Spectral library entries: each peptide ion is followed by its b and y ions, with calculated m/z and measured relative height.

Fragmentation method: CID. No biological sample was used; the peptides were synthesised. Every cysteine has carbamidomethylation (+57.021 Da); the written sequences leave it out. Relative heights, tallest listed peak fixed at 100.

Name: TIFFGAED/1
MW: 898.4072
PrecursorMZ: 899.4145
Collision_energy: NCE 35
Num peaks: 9
362.207 5 b3
391.146 3 y4
509.276 9 b4
538.214 40 y5
566.297 6 b5
637.334 29 b6
685.283 100 y6
766.377 60 b7
798.367 2 y7

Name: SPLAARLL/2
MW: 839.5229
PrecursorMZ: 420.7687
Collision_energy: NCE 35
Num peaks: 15
132.102 4 y1
185.092 25 b2
245.186 5 y2
298.176 42 b3
328.726 32 y6^2
355.221 25 b7^2
369.213 33 b4
377.253 58 y7^2
401.287 13 y3
440.250 5 b5
472.324 87 y4
543.361 100 y5
596.352 8 b6
656.445 52 y6
709.436 10 b7

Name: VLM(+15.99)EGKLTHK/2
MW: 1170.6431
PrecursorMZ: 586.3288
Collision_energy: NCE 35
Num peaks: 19
213.160 6 b2
284.172 10 y2
360.195 6 b3
385.219 13 y3
406.735 3 y7^2
480.253 100 y8^2
489.238 10 b4
498.303 16 y4
513.276 19 b9^2
536.795 39 y9^2
546.259 26 b5
626.398 6 y5
674.354 6 b6
683.420 26 y6
787.438 10 b7
812.462 23 y7
888.486 13 b8
959.498 19 y8
1025.545 23 b9

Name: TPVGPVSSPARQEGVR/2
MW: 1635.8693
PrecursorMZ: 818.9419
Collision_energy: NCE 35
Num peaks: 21
331.209 79 y3
355.198 14 b4
543.786 7 y10^2
588.310 21 y5
638.351 7 b7
641.847 36 y12^2
653.841 14 b13^2
670.357 57 y13^2
719.892 36 y14^2
725.383 14 b8
731.886 21 b15^2
744.411 21 y6
768.418 50 y15^2
912.501 29 y8
999.533 14 y9
1049.574 21 b11
1086.565 7 y10
1177.632 14 b12
1306.675 100 b13
1339.708 7 y13
1462.765 36 b15

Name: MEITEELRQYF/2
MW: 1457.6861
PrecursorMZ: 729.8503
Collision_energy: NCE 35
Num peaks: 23
261.090 5 b2
329.150 12 y2
374.174 7 b3
428.222 2 y6^2
457.208 10 y3
475.222 5 b4
492.743 4 y7^2
501.750 4 b8^2
543.267 7 y8^2
565.779 31 b9^2
599.809 9 y9^2
604.265 11 b5
613.309 20 y4
647.311 100 b10^2
664.330 7 y10^2
846.391 9 b7
855.436 14 y6
984.479 7 y7
1002.492 28 b8
1085.526 7 y8
1130.551 23 b9
1198.610 6 y9
1293.614 4 b10

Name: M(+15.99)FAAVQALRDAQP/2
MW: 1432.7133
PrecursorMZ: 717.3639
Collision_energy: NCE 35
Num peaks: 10
560.284 2 b10^2
586.294 2 y5
595.803 13 b11^2
659.832 100 b12^2
664.312 1 b6
699.378 5 y6
848.433 2 b8
1004.535 1 b9
1190.599 4 b11
1318.657 2 b12

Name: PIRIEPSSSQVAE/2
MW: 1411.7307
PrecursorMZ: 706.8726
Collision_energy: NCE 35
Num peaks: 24
219.098 2 y2
318.166 2 y3
367.245 7 b3
440.748 1 b8^2
446.225 2 y4
480.329 5 b4
484.264 2 b9^2
533.257 3 y5
548.293 52 b10^2
597.828 99 b11^2
609.372 46 b5
620.289 1 y6
633.346 100 b12^2
658.346 2 y12^2
793.457 5 b7
804.373 29 y8
880.489 7 b8
933.416 2 y9
967.521 6 b9
1046.500 3 y10
1095.579 19 b10
1194.648 13 b11
1202.601 2 y11
1265.685 2 b12

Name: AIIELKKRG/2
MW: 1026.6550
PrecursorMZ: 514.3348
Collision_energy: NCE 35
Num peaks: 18
185.128 11 b2
232.140 5 y2
298.213 7 b3
301.211 9 y5^2
360.235 23 y3
365.732 8 y6^2
398.768 3 b7^2
422.274 100 y7^2
427.255 17 b4
476.819 22 b8^2
478.816 17 y8^2
488.330 31 y4
540.339 5 b5
601.414 34 y5
668.434 2 b6
730.457 38 y6
796.529 3 b7
843.541 29 y7

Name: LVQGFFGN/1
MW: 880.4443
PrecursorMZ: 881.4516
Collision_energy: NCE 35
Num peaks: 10
337.151 5 y3
341.218 7 b3
398.240 6 b4
484.219 4 y4
541.241 23 y5
545.308 79 b5
669.299 91 y6
692.377 100 b6
749.398 46 b7
768.367 10 y7

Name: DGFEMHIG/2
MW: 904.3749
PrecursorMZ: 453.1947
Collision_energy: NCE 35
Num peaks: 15
173.056 7 b2
189.123 4 y2
293.636 1 y5^2
320.124 38 b3
326.182 26 y3
359.137 1 b6^2
367.171 49 y6^2
395.681 5 y7^2
415.679 8 b7^2
457.223 11 y4
580.207 8 b5
586.265 100 y5
717.266 7 b6
733.334 17 y6
790.355 1 y7

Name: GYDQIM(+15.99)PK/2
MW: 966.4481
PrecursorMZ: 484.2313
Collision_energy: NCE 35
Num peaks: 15
147.113 7 y1
221.092 96 b2
244.166 60 y2
316.675 3 y5^2
336.119 29 b3
374.189 28 y6^2
391.201 81 y3
455.721 26 y7^2
464.178 28 b4
504.285 47 y4
577.262 37 b5
632.344 37 y5
724.297 55 b6
747.371 100 y6
821.350 20 b7

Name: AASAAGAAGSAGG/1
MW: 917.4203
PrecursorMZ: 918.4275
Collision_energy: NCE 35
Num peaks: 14
419.188 4 y6
429.209 6 b6
490.226 4 y7
500.246 18 b7
547.247 22 y8
571.283 24 b8
618.284 16 y9
628.305 20 b9
689.321 8 y10
715.337 43 b10
776.353 12 y11
786.374 100 b11
843.396 71 b12
847.390 2 y12

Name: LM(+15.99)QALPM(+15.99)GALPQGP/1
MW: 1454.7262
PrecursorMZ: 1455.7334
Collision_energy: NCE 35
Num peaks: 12
670.359 1 b6
817.395 3 b7
874.416 4 b8
883.434 53 y9
945.453 13 b9
996.518 5 y10
1058.537 100 b10
1067.555 1 y11
1155.590 1 b11
1195.614 2 y12
1283.649 19 b12
1340.670 19 b13

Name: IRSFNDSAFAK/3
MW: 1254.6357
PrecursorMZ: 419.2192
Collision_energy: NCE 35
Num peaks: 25
147.113 8 y1
183.113 2 y3^2
218.150 9 y2
218.631 2 y4^2
252.650 11 b4^2
262.147 11 y5^2
270.192 11 b2
309.672 57 b5^2
319.661 15 y6^2
365.218 72 y3
367.185 79 b6^2
376.682 13 y7^2
410.701 79 b7^2
436.255 100 y4
446.220 17 b8^2
493.733 4 y9^2
504.293 19 b4
519.754 2 b9^2
523.287 72 y5
555.272 13 b10^2
571.783 8 y10^2
618.336 13 b5
638.314 47 y6
733.363 9 b6
752.357 4 y7